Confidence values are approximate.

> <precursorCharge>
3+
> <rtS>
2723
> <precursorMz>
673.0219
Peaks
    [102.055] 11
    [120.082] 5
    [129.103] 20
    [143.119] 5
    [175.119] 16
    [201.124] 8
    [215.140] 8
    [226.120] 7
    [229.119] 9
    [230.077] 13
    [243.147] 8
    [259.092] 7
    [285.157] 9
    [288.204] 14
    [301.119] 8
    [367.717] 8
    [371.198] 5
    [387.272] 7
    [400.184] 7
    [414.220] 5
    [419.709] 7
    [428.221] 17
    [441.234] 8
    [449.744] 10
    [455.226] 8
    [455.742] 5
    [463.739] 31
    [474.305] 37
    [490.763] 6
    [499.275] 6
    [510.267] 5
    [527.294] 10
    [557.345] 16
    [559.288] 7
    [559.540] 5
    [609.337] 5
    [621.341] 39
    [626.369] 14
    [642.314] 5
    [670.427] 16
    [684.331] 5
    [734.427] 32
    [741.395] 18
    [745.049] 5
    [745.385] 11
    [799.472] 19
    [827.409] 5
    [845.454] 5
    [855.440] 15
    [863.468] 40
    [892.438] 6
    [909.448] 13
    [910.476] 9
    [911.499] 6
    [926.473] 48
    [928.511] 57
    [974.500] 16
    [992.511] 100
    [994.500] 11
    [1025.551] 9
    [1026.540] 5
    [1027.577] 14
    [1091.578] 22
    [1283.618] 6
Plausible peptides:
* NKNGLVDNAVEELM[+15.9949]SVLR	confident
Calculated mass: 2016.0310 Da
Precursor mass error: +6.4 ppm
Share of listed intensity explained: 82%
Backbone bonds with an ion: 14 of 17
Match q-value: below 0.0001
Protein's organism: Methanococcus maripaludis
Observed mass: 2016.044 Da
Peaks accounted for: 102.055 -> immonium E, 175.119 -> y1, 201.124 -> internal-VE-CO, 226.120 -> b2-NH3, 229.119 -> internal-VE, 230.077 -> internal-DN, 243.147 -> b2, 259.092 -> internal-EE, 285.157 -> internal-NGL, 288.204 -> y2, 367.717 -> y6++, 371.198 -> b7++, 387.272 -> y3, 400.184 -> internal-VDNA, 419.709 -> b8-NH3++, 428.221 -> b8++, 455.226 -> b9-NH3++, 463.739 -> b9++, 474.305 -> y4, 510.267 -> b5-NH3, 527.294 -> b5, 557.345 -> y5-CH4SO, 609.337 -> b6-NH3, 621.341 -> y5, 626.369 -> b6, 642.314 -> b12++, 670.427 -> y6-CH4SO, 734.427 -> y6, 741.395 -> b7, 799.472 -> y7-CH4SO, 845.454 -> y7-H2O, 855.440 -> b8, 863.468 -> y7, 909.448 -> b9-NH3, 926.473 -> b9, 928.511 -> y8-CH4SO, 974.500 -> y8-H2O, 992.511 -> y8, 1025.551 -> b10, 1027.577 -> y9-CH4SO, 1091.578 -> y9, 1283.618 -> b12

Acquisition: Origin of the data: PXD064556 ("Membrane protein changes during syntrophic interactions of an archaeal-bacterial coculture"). Species in the dataset: Nitratidesulfovibrio vulgaris str. Hildenborough and Methanococcus maripaludis S2. Protease: trypsin. Fragmentation: HCD; instrument: Orbitrap Exploris 480.